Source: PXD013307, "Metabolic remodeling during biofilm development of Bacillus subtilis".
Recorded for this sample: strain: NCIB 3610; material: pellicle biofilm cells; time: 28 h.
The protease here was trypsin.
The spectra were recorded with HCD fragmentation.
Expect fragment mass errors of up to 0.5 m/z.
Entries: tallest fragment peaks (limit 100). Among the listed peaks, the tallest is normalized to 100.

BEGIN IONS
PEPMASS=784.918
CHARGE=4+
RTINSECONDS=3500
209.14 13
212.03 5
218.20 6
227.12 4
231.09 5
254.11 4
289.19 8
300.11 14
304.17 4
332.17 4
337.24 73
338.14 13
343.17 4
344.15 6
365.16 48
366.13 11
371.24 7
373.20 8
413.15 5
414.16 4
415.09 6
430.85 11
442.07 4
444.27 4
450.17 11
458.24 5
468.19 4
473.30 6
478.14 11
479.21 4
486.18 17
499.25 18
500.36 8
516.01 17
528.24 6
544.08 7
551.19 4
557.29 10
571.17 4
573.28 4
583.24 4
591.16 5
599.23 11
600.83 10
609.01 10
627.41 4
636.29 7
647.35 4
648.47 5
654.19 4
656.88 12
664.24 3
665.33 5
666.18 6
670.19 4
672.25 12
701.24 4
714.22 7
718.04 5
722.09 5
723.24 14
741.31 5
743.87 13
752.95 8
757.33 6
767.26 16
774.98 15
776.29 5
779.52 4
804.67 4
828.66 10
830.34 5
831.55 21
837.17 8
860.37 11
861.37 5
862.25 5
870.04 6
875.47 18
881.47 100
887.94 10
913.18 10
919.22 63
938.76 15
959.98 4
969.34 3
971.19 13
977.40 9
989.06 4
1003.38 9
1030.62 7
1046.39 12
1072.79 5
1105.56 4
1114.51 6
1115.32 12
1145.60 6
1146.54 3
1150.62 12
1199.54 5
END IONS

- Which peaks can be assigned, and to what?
    227.12 b2
  289.19 y3
  365.16 b4-H2O
  366.13 b4-H2O isotope
  430.85 y8++
  478.14 b5-H2O
  479.21 b5-H2O isotope
  499.25 y5
  500.36 y5 isotope
  516.01 y10++
  654.19 b7
  723.24 y7
  767.26 y22+++
  837.17 y16++
  860.37 y8
  861.37 y8 isotope
  881.47 y26+++ or a10
  919.22 y27+++
  959.98 y18++
  1003.38 y30+++
  1046.39 b11
  1114.51 y21++
  1145.60 y11
  1146.54 y11 isotope

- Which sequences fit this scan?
  EPGVIGTALAHDGFVTELIADGIHSHPLAAK
Confidence: secure

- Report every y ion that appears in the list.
  y3, y5, y7, y8, y10, y11, y16, y18, y21, y22, y27 and y30.

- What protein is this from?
  N-acetylglucosamine-6-phosphate deacetylase (nagA, O34450), residues 235 to 265.

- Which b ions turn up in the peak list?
  b2, b7 and b11.